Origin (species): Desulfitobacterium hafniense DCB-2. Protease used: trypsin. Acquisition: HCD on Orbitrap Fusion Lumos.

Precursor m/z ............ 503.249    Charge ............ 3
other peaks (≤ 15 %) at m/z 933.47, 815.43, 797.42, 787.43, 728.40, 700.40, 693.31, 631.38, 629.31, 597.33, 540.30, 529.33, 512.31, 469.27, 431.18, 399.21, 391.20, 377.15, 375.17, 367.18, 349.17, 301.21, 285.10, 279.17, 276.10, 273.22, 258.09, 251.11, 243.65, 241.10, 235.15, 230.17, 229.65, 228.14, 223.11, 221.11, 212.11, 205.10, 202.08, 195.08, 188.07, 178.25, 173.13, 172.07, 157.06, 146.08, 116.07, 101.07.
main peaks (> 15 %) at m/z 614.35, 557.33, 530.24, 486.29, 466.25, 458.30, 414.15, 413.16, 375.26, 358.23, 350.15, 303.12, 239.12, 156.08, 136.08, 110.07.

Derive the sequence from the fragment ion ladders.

Charge 3+ and m/z 503.249 put the neutral mass of the precursor at 1506.725 Da.

We read the y series from the C-terminus, starting from water plus a proton (19.018):
y1 156.08: +137.06 = H
y2 303.12: +147.04 = M(+15.99)
y3 431.18: +128.06 = Q
y4 530.24: +99.06 = V
y5 693.31: +163.07 = Y
Between the last y ion and the whole peptide (MH+): 814.42 = a stretch of undetermined residues

b ladder as read from the N-terminus, with a proton (1.007) as the base:
b1 301.21: +300.20 = A with the terminal +229.16
b2 358.23: +57.02 = G
b3 486.29: +128.06 = Q
b4 557.33: +71.04 = A
b5 614.35: +57.02 = G
b6 728.40: +114.05 = N
b7 815.43: +87.03 = S

So the match is [TMT6plex]-AGQAGNSYVQM[Oxidation]H, and its mass works out to 1506.709 Da.

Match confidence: 95%
Labelled peaks: [(101.07, "immonium Q"), (110.07, "immonium H"), (136.08, "immonium Y"), (156.08, "y1"), (172.07, "int. GN"), (202.08, "int. NS"), (223.11, "int. SY-CO"), (228.14, "int. VQ"), (230.17, "cleaved tag"), (239.12, "y2-CH4SO"), (251.11, "int. SY"), (273.22, "a1"), (276.10, "int. QM[Oxidation]"), (285.10, "y2-H2O"), (301.21, "b1"), (303.12, "y2"), (358.23, "b2"), (367.18, "y3-CH4SO"), (375.17, "int. VQM[Oxidation]"), (391.20, "int. YVQ"), (413.16, "y3-H2O"), (414.15, "y3-NH3"), (431.18, "y3"), (458.30, "a3"), (466.25, "y4-CH4SO"), (469.27, "b3-NH3"), (486.29, "b3"), (529.33, "a4"), (530.24, "y4"), (540.30, "b4-NH3"), (557.33, "b4"), (597.33, "b5-NH3"), (614.35, "b5"), (629.31, "y5-CH4SO"), (693.31, "y5"), (700.40, "a6"), (728.40, "b6"), (787.43, "a7"), (797.42, "b7-H2O"), (815.43, "b7")]